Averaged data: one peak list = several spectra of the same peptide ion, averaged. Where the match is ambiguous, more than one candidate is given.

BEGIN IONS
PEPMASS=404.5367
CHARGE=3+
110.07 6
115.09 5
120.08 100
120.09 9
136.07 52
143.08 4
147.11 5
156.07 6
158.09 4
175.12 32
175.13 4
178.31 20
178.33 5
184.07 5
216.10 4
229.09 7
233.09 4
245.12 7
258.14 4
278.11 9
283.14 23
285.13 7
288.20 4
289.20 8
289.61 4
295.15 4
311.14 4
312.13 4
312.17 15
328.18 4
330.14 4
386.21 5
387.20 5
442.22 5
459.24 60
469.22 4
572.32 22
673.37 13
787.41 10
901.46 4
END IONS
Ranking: {"FYNNTIFHR": "confident"}
PTMs: none | Intensity explained: 77% | Backbone bonds with an ion: 7 of 8 | Protein match: Peptidyl-prolyl cis-trans isomerase B (ppiB, P23869) | Location: 35-43 | Order not shown by the fragments: F1-Y2
Assigned peaks:
110.07 → H immonium
120.08 → F immonium
136.07 → Y immonium
158.09 → y1-17
175.12 → y1
216.10 → int(NT)
229.09 → int(NN)
278.11 → int(YN)
283.14 → a2
285.13 → int(FH)
295.15 → y2-17
311.14 → b2
312.13 → int(NNT-18)
312.17 → y2
328.18 → y5-18^2+
330.14 → int(NNT)
459.24 → y3
572.32 → y4
673.37 → y5
787.41 → y6
901.46 → y7

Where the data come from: The sample was sourced from Escherichia coli. Fragment ions were generated by HCD.